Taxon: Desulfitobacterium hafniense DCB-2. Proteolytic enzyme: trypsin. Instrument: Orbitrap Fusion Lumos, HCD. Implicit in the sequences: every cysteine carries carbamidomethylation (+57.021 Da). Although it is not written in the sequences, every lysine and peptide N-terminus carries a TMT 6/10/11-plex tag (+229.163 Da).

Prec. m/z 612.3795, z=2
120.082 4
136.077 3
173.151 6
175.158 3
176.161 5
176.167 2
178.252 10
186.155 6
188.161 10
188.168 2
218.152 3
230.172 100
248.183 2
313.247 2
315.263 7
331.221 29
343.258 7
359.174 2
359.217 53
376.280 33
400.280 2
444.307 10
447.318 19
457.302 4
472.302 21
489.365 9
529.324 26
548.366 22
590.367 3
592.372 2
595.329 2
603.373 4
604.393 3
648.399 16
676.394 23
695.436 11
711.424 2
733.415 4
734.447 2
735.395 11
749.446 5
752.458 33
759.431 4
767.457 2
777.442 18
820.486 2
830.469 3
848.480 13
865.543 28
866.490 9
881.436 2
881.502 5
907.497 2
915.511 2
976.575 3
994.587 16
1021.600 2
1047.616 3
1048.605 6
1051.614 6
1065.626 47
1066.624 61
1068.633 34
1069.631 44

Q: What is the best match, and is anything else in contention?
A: ELGFTAK, probability 0.99

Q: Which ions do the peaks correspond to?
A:
120.08 imm F
230.17 intact tag
331.22 a1
359.22 b1
376.28 y1
444.31 a2
447.32 y2
472.30 b2
529.32 b3
548.37 y3
603.37 precursor-H2O++
648.40 a4
676.39 b4
695.44 y4
734.45 y5-H2O
749.45 a5
752.46 y5
759.43 b5-H2O
777.44 b5
820.49 a6
830.47 b6-H2O
848.48 b6
865.54 y6

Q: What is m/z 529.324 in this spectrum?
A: m/z 529.324 = b3; the first 3 residues (ELG), charge 1+.

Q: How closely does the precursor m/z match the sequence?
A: From the calculated m/z, 612.3736, an error of +9.6 ppm follows.

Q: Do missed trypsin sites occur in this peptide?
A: No site was missed.

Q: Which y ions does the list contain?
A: y1, y2, y3, y4, y5 and y6.